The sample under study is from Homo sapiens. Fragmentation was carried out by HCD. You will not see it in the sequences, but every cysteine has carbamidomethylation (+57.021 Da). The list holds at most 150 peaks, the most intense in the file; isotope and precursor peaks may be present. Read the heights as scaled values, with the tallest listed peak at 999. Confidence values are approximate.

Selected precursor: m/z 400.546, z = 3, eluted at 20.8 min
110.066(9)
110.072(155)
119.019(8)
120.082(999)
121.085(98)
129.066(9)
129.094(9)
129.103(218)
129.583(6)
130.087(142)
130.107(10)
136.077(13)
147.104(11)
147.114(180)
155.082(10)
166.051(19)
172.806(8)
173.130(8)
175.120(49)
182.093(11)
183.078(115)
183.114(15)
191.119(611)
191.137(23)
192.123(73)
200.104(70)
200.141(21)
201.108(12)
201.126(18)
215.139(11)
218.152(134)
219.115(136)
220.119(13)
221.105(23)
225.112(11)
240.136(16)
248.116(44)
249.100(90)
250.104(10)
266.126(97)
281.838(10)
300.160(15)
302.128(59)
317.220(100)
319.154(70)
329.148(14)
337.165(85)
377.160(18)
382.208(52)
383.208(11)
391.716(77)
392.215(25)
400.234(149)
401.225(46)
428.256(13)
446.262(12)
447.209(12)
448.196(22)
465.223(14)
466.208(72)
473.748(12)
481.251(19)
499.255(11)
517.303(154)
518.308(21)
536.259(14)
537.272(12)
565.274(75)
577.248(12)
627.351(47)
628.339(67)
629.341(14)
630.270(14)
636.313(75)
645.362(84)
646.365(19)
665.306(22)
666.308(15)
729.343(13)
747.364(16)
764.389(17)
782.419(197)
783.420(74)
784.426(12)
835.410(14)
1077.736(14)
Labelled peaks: imm(H) (110.07), imm(F) (120.08), imm(F) isotope (121.09), y1-H2O (129.10), y1-NH3 (130.09), y1-H2O isotope (130.11), y1 (147.11), a2 (191.12), a2 isotope (192.12), int AQ (200.10), y2-H2O (200.14), int AQ isotope (201.11), y2-NH3 (201.13), y2 (218.15), b2 (219.12), b2 isotope (220.12), int QH (266.13), int AEV (300.16), y3 (317.22), int QAE (329.15), int AQH (337.17), y7++ (391.72), y7++ isotope (392.22), y4-H2O (428.26), y4 (446.26), int AQHQ (465.22), int HQAE (466.21), y5 (517.30), y5 isotope (518.31), y6-H2O (627.35), y6-NH3 (628.34), y6-NH3 isotope (629.34), y6 (645.36), y6 isotope (646.37), y7 (782.42), y7 isotope (783.42), y7 2nd isotope (784.43)
Likeliest peptide: AFAQHQAEVAK (prob. 0.99)
Calculated mass: 1198.6095 Da; Intensity explained: 76%; Protein: Chloride channel CLIC-like protein 1 (CLCC1, Q96S66); Position in protein: 236-246; Observed mass: 1198.616 Da; Residues the ladder does not order: A1-F2, A3-Q4